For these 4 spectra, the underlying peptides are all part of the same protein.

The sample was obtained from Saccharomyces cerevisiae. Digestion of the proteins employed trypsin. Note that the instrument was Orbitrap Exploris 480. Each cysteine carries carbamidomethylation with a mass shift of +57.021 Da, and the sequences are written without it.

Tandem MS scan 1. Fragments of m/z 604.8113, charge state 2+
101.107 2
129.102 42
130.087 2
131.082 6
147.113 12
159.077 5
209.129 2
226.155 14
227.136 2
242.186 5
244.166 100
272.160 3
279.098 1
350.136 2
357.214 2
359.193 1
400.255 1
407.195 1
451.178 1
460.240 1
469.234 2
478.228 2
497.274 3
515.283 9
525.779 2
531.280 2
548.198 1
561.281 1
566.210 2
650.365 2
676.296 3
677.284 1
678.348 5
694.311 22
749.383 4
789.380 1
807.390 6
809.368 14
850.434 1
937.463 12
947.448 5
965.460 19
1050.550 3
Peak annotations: {"y1 +K": 147.11, "y2 +P": 244.17, "y3 +D": 359.19, "y4 +T": 460.24, "y5 +A": 531.28, "y7 +DY": 809.37, "y8 +K": 937.46, "y8++": 469.23, "y9 +I": 1050.55, "y9++": 525.78, "b2 +SA": 159.08, "b3 +I": 272.16, "b4 +K": 400.26, "b5 +D": 515.28, "b6 +Y": 678.35, "b7 +A": 749.38, "b8 +T": 850.43, "b9 +D": 965.46, "y1-H2O": 129.10, "y1-NH3": 130.09, "y2-H2O": 226.16, "y2-NH3": 227.14, "b5-H2O": 497.27, "b9-H2O": 947.45, "a2": 131.08, "IK internal": 242.19, "DY internal": 279.10, "DYA internal": 350.14, "IKD internal": 357.21, "KDY internal": 407.20, "KDYA internal": 478.23, "immonium K": 101.11}
Peptide call: SAIKDYATDPK (near certain, 99%)

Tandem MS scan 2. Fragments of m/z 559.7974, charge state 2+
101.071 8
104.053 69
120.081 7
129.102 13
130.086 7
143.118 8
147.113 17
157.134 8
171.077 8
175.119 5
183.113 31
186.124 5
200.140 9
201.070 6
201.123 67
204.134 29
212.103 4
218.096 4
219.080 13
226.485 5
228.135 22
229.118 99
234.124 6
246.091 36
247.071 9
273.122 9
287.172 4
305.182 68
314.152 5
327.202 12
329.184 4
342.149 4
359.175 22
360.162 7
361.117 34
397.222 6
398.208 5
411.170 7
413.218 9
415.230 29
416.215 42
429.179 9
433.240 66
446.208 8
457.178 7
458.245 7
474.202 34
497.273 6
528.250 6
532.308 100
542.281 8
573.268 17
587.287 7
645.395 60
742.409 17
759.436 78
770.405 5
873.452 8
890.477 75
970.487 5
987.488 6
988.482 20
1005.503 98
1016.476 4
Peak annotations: {"y1 +K": 147.11, "y2 +G": 204.13, "y3 +T": 305.18, "y4 +Q": 433.24, "y5 +V": 532.31, "y6 +L": 645.40, "y7 +N": 759.44, "y8 +M": 890.48, "y9 +D": 1005.50, "b2 +ID": 229.12, "b3 +M": 360.16, "b4 +N": 474.20, "b5 +L": 587.29, "y1-H2O": 129.10, "y1-NH3": 130.09, "y2-H2O": 186.12, "y3-H2O": 287.17, "y4-H2O": 415.23, "y4-NH3": 416.22, "y7-NH3": 742.41, "y8-NH3": 873.45, "y9-H2O": 987.49, "y9-NH3": 988.48, "b3-H2O": 342.15, "b4-NH3": 457.18, "a2": 201.12, "a4": 446.21, "NL-CO internal": 200.14, "MN-CO internal": 218.10, "NL internal": 228.14, "MN internal": 246.09, "NLV internal": 327.20, "VQT internal": 329.18, "MNL internal": 359.18, "DMN internal": 361.12, "MNLV internal": 458.25, "immonium Q": 101.07, "immonium M": 104.05}
Peptide call: IDMNLVQTGK (near certain, 99%)

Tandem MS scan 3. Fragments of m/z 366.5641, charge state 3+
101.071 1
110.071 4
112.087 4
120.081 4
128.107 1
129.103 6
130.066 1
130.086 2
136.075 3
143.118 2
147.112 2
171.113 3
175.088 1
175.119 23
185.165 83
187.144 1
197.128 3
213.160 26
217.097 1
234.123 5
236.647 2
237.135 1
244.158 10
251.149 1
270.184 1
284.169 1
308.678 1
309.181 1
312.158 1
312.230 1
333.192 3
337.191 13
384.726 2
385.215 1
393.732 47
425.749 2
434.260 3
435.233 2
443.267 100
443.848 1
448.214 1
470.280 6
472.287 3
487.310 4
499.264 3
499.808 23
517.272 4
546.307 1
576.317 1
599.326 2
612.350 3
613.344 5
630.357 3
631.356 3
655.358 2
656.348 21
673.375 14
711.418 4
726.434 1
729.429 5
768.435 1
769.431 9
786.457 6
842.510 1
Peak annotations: {"y1 +R": 175.12, "y4 +GVR": 487.31, "y4++": 244.16, "y5++ +E": 308.68, "y6 +G": 673.38, "y6++": 337.19, "y7 +L": 786.46, "y7++": 393.73, "y8++ +V": 443.27, "y9++ +I": 499.81, "b2 +VI": 213.16, "b3 +V": 312.23, "y4-NH3": 470.28, "y5-NH3": 599.33, "y6-H2O": 655.36, "y6-NH3": 656.35, "y7-NH3": 769.43, "y7-H2O++": 384.73, "y7-NH3++": 385.22, "y8-H2O++": 434.26, "a2": 185.17, "LG-CO internal": 143.12, "LG internal": 171.11, "VLG internal": 270.18, "immonium R-NH3": 112.09}
Peptide call: VIVLGEGVRR (near certain, 99%)

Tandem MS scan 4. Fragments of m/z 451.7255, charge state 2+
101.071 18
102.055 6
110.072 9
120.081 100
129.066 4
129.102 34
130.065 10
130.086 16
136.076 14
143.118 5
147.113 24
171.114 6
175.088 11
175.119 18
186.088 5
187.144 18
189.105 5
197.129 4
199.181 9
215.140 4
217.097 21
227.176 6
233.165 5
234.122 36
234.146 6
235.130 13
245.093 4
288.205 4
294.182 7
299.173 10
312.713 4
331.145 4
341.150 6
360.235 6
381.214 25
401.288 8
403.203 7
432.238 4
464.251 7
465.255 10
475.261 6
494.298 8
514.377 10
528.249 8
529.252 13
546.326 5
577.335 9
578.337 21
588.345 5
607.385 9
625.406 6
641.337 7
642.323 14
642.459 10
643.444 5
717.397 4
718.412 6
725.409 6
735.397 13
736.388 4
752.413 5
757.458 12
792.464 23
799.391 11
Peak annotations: {"y1 +K": 147.11, "y2 +F": 294.18, "y3 +S": 381.21, "y4 +M[+15.9949]": 528.25, "y5 +L": 641.34, "y1-H2O": 129.10, "y1-NH3": 130.09, "y4-CH4SO": 464.25, "y5-CH4SO": 577.34, "b2-NH3": 245.09, "a2": 234.12, "immonium F": 120.08}
Peptide call: NFLM[+15.9949]SFK (near certain, 99%)

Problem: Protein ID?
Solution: DNA replication licensing factor MCM4 (MCM4, P30665).

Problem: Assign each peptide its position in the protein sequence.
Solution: NFLMSFK (196-202), SAIKDYATDPK (831-841), IDMNLVQTGK (845-854), VIVLGEGVRR (916-925).

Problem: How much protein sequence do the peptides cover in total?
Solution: The sequence coverage is 38 of 933 residues, equal to 4%.